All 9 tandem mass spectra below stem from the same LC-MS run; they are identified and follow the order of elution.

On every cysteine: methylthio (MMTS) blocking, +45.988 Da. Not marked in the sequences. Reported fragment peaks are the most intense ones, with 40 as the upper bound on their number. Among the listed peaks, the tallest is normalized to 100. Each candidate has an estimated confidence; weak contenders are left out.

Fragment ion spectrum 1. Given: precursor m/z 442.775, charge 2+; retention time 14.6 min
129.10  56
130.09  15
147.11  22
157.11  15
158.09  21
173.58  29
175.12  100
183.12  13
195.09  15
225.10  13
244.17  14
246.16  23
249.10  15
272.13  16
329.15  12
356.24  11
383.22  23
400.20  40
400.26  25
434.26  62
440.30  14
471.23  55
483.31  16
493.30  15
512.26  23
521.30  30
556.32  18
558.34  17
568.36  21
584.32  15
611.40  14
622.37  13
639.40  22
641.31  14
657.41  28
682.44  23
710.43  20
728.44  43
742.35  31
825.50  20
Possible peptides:
  RAVLQAAR, probability 99%
PTMs: none
Matched intensity: 44%
Backbone bonds with an ion: 7 of 7
Neutral mass: 883.535 Da
Order taken from the database: none
Peaks accounted for: [(157.11, "y1-H2O+"), (158.09, "y1-NH3+"), (175.12, "y1+"), (246.16, "y2+"), (434.26, "precursor-NH3++"), (440.30, "b4+"), (558.34, "y5+"), (568.36, "b5+"), (611.40, "a6+"), (622.37, "b6-NH3+"), (639.40, "b6+"), (657.41, "y6+"), (682.44, "a7+"), (710.43, "b7+"), (728.44, "y7+")]
Apparently also in the isolation window: RDQALTEEHAR (3+, m/z 442.56): b2+ 272.13, y3+ 383.22, b3+ 400.20, b4+ 471.23, y4+ 512.26, b5+ 584.32, y5+ 641.31, y6+ 742.35

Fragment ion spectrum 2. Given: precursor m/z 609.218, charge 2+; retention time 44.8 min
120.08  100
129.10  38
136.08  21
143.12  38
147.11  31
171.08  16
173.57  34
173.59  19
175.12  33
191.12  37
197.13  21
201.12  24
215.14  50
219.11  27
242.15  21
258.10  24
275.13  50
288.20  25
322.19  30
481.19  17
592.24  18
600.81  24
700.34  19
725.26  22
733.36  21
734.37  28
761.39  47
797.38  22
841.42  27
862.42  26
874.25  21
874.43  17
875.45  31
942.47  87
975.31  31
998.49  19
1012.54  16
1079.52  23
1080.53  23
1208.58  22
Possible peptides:
  EITCDEGCQK, probability 90%
PTMs: only the fixed ones
Matched intensity: 17%
Backbone bonds with an ion: 5 of 9
Neutral mass: 1216.421 Da
Order taken from the database: E1-I2, D5-E6, G7-Q9
Peaks accounted for: [(129.10, "y1-H2O+"), (147.11, "y1+"), (215.14, "a2+"), (481.19, "y4+"), (725.26, "y6+"), (874.25, "y7+"), (975.31, "y8+")]

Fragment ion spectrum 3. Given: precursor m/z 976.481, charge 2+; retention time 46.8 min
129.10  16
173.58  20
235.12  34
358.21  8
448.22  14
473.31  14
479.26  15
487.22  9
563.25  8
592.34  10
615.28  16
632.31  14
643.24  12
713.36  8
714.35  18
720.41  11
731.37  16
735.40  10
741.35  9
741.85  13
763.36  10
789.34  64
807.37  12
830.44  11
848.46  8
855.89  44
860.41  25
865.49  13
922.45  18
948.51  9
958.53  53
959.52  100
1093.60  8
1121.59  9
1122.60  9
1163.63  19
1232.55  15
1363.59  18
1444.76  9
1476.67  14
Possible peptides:
  IKPHLMSQEVPEDWDK, probability 99%
PTMs: none
Matched intensity: 32%
Backbone bonds with an ion: 8 of 15
Neutral mass: 1950.947 Da
Order taken from the database: I1-K2, S7-V10, P11-E12, W14-K16
Peaks accounted for: [(129.10, "y1-H2O+"), (448.22, "y3+"), (563.25, "y4+"), (643.24, "internal-PEDWD"), (789.34, "y6+"), (807.37, "y13++"), (855.89, "y14++"), (1163.63, "b10+"), (1232.55, "y10+"), (1363.59, "y11+"), (1476.67, "y12+")]

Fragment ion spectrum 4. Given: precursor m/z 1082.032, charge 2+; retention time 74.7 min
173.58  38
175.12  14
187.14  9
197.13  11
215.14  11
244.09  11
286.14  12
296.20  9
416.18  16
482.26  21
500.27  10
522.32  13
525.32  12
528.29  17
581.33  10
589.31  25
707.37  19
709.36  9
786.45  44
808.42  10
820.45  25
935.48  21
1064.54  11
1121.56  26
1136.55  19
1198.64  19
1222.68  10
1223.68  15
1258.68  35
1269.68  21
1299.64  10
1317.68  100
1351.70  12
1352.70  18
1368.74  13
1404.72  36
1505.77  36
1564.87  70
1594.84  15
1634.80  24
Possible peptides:
  TAQDLETSPVWDLGSSSLTR, probability 99%
PTMs: none
Matched intensity: 38%
Backbone bonds with an ion: 10 of 19
Neutral mass: 2162.049 Da
Order taken from the database: T1-D4, P9-V10, G14-T19
Peaks accounted for: [(175.12, "y1+"), (286.14, "internal-TSP"), (416.18, "b4+"), (707.37, "y7+"), (820.45, "y8+"), (935.48, "y9+"), (1121.56, "y10+"), (1317.68, "y12+"), (1404.72, "y13+"), (1505.77, "y14+"), (1634.80, "y15+")]
Apparently also in the isolation window: TLLGDVPVVADPTVPNVTVTR (2+, m/z 1082.10): b2+ 215.14, b5+ 500.27, y7+ 786.45, y11+ 1198.64, y12+ 1269.68, y15+ 1564.87

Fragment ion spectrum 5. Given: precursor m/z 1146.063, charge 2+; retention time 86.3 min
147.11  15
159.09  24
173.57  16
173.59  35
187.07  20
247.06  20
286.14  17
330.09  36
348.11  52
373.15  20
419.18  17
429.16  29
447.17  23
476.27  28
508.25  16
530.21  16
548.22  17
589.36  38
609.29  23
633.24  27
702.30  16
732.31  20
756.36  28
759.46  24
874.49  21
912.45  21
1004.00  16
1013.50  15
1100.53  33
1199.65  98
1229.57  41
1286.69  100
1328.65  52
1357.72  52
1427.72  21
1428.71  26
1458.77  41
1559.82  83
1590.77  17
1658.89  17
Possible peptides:
  GEVPCTVTTASPLDDAVLSELK, probability 99%
PTMs: only the fixed ones
Matched intensity: 61%
Backbone bonds with an ion: 13 of 21
Neutral mass: 2290.111 Da
Order taken from the database: G1-E2, P4-T6, P12-D14, A16-V17, S19-L21
Peaks accounted for: [(147.11, "y1+"), (187.07, "b2+"), (247.06, "internal-PC"), (286.14, "b3+"), (330.09, "internal-PCT-H2O"), (348.11, "internal-PCT"), (447.17, "internal-VPCT"), (476.27, "y4+"), (548.22, "internal-PCTVT"), (589.36, "y5+"), (633.24, "b6+"), (732.31, "b7+"), (759.46, "y7+"), (874.49, "y8+"), (1199.65, "y11+"), (1286.69, "y12+"), (1357.72, "y13+"), (1458.77, "y14+"), (1559.82, "y15+"), (1658.89, "y16+")]
Apparently also in the isolation window: WGEAGAEYVVESTGVFTTMEK (2+, m/z 1146.03): b3+ 373.15, y4+ 508.25, y5+ 609.29, y6+ 756.36, y8+ 912.45, y9+ 1013.50, y10+ 1100.53, y11+ 1229.57, y12+ 1328.65, y13+ 1427.72, y14+ 1590.77

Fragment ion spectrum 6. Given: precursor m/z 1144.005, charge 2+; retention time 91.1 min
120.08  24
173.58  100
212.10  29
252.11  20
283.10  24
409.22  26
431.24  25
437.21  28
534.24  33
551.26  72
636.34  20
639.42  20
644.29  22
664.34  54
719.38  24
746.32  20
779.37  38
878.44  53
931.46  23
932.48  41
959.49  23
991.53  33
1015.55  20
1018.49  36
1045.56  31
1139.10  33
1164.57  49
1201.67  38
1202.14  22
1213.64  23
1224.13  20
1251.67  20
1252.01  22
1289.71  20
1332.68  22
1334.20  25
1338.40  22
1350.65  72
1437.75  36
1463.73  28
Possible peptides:
  GETDEEYLWCIEQTLHFK, probability 90%
PTMs: only the fixed ones
Matched intensity: 21%
Backbone bonds with an ion: 6 of 17
Neutral mass: 2285.995 Da
Order taken from the database: G1-E5, E6-Y7, I11-L15, H16-K18
Peaks accounted for: [(120.08, "immonium F"), (431.24, "y3+"), (878.44, "y13++"), (1015.55, "y8+"), (1164.57, "y9+"), (1350.65, "y10+"), (1463.73, "y11+")]

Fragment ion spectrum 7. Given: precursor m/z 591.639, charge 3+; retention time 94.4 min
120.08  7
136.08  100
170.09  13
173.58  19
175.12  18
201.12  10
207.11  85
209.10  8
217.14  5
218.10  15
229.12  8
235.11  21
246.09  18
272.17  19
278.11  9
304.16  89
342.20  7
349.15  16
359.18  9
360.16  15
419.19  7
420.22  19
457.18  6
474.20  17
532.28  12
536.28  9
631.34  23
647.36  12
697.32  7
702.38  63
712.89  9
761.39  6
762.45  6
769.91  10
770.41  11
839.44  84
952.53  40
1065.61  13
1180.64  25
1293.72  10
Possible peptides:
  AYNMLDIIHAVIDER, probability 99%
PTMs: none
Matched intensity: 90%
Backbone bonds with an ion: 13 of 14
Neutral mass: 1771.895 Da
Order taken from the database: A1-Y2
Peaks accounted for: [(136.08, "immonium Y"), (175.12, "y1+"), (201.12, "internal-LD-CO"), (207.11, "a2+"), (209.10, "internal-HA"), (218.10, "internal-NM-CO"), (229.12, "internal-LD"), (235.11, "b2+"), (246.09, "internal-NM"), (278.11, "internal-YN"), (304.16, "y2+"), (342.20, "internal-LDI"), (349.15, "b3+"), (359.18, "internal-NML"), (360.16, "internal-MLD"), (419.19, "y3+"), (420.22, "y7++"), (474.20, "internal-NMLD"), (532.28, "y4+"), (631.34, "y5+"), (647.36, "y11++"), (702.38, "y6+"), (712.89, "y12++"), (761.39, "y13-NH3++"), (769.91, "y13++"), (770.41, "y13++ isotope"), (839.44, "y7+"), (952.53, "y8+"), (1065.61, "y9+"), (1180.64, "y10+"), (1293.72, "y11+")]

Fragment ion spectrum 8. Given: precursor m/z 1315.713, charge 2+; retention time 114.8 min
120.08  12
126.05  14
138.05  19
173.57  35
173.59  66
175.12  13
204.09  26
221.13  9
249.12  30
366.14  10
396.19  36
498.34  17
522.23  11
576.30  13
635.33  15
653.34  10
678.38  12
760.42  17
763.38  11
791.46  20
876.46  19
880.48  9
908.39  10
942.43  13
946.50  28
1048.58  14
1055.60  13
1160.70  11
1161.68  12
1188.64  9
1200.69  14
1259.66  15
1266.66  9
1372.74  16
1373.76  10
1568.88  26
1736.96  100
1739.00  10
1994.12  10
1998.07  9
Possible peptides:
  TFFLQSGLPAPVLAEIWALSDLNK, probability 90%
PTMs: none
Matched intensity: 47%
Backbone bonds with an ion: 11 of 23
Neutral mass: 2629.411 Da
Order taken from the database: T1-F2, L4-Q5, S6-L8, P9-A10, P11-V12, E15-I16, A18-L19, S20-K24
Peaks accounted for: [(120.08, "immonium F"), (221.13, "a2+"), (249.12, "b2+"), (396.19, "b3+"), (576.30, "y5+"), (760.42, "y7+"), (763.38, "b7-H2O+"), (876.46, "b8-H2O+"), (946.50, "y8+"), (1188.64, "y10+"), (1259.66, "y11+"), (1372.74, "y12+"), (1568.88, "y14+"), (1736.96, "y16+"), (1994.12, "y19+")]

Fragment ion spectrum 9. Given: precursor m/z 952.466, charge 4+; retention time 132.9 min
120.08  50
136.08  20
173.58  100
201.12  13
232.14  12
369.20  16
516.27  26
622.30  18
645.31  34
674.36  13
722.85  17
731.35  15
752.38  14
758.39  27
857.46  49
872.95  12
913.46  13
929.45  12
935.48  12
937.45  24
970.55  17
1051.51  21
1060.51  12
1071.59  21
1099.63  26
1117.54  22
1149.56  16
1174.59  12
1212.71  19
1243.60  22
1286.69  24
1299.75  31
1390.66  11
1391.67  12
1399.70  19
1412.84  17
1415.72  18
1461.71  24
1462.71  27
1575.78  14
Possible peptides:
  NSLTFVHVTEDFAIMDLENQSEGGTTIVIEFHGR, probability 90%
PTMs: none
Matched intensity: 56%
Backbone bonds with an ion: 15 of 33
Neutral mass: 3805.835 Da
Order taken from the database: N1-D11, I14-M15, D16-L17, E18-S21, G23-T25, G33-R34
Peaks accounted for: [(120.08, "immonium F"), (201.12, "internal-SL"), (232.14, "y2+"), (369.20, "y3+"), (516.27, "y4+"), (622.30, "b11++"), (645.31, "y5+"), (722.85, "b13-NH3++"), (731.35, "b13++"), (758.39, "y6+"), (857.46, "y7+"), (937.45, "y17++"), (970.55, "y8+"), (1051.51, "y19++"), (1071.59, "y9+"), (1243.60, "b11+"), (1286.69, "y12+"), (1390.66, "b12+"), (1391.67, "b12+ isotope"), (1415.72, "y13+"), (1461.71, "b13+"), (1462.71, "b13+ isotope")]

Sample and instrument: This one is from Mus musculus. The study compares the lacrimal gland proteome of a mouse model of Sjögren's disease and aqueous-deficient dry eye with wild-type control mice. Lacrimal glands from 38-week-old male NOD-derived NOR/LtJ mice and age- and sex-matched BALB/c controls were analysed by label-free quantitative proteomics. Recorded for this sample: material: lacrimal gland; strain: NOR/LtJ (NOD-derived); health: Sjögren's disease model (dry eye); time: 38 weeks of age; extract: urea lysate, S-Trap tryptic digest. Enzyme used for proteolysis: trypsin. Which instrument and fragmentation? Orbitrap Fusion ETD and HCD.